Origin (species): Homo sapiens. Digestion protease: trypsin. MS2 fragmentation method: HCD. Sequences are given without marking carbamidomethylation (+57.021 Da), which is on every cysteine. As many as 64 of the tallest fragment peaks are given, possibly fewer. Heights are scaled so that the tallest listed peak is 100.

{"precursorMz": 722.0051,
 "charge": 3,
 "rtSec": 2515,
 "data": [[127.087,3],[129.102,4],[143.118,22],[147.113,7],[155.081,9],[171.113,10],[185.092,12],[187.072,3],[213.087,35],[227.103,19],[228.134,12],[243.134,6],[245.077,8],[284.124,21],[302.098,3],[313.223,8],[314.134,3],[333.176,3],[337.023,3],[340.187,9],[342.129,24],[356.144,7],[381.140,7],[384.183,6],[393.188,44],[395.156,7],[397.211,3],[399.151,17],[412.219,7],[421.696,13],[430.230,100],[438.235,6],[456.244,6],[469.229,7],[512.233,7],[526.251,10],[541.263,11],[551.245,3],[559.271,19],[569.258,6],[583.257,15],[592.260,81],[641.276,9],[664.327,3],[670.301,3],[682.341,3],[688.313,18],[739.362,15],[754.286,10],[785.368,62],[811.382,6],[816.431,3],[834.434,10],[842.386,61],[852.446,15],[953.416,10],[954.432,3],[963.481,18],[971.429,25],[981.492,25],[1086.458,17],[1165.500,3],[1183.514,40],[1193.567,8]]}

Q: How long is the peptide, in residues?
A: Its length is 21 residues.

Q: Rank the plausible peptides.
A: GIGLDGPELEPDEGPEEPGEK 99%

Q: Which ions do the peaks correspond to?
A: y1 = 147.113, y3 = 333.176, y4 = 430.230, y5 = 559.271, y6 = 688.313, y7 = 785.368, y7++ = 393.188, y8 = 842.386, y8++ = 421.696, y9 = 971.429, y10 = 1086.458, y11 = 1183.514, y11++ = 592.260, b2 = 171.113, b3 = 228.134, b5 = 456.244, b8 = 739.362, b9 = 852.446, b10 = 981.492, b12 = 1193.567, y1-H2O = 129.102, y4-H2O = 412.219, y5-H2O = 541.263, y6-H2O = 670.301, y7-H2O++ = 384.183, y9-H2O = 953.416, y11-H2O = 1165.500, y11-H2O++ = 583.257, b5-H2O = 438.235, b9-H2O = 834.434, b10-H2O = 963.481, a2 = 143.118, int. GP-CO = 127.087, int. GP = 155.081, int. PD-CO = 185.092, int. EG = 187.072, int. PD = 213.087, int. PE = 227.103, int. EL = 243.134, int. DE = 245.077, int. GPE = 284.124, int. DEG = 302.098, int. PEL = 340.187, int. EPD = 342.129, int. PEE = 356.144, int. GPEL = 397.211, int. DGPE = 399.151, int. PELE = 469.229

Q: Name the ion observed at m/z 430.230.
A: The peak at m/z 430.230 is assigned to y4, which represents the last 4 residues (PGEK), charge 1+.

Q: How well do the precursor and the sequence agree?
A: Expected m/z 722.0025; deviation +3.7 ppm.

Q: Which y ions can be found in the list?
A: y1, y3, y4, y5, y6, y7, y8, y9, y10 and y11.

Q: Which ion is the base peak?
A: At m/z 430.230 the ion is y4, which denotes the last 4 residues (PGEK), charge 1+.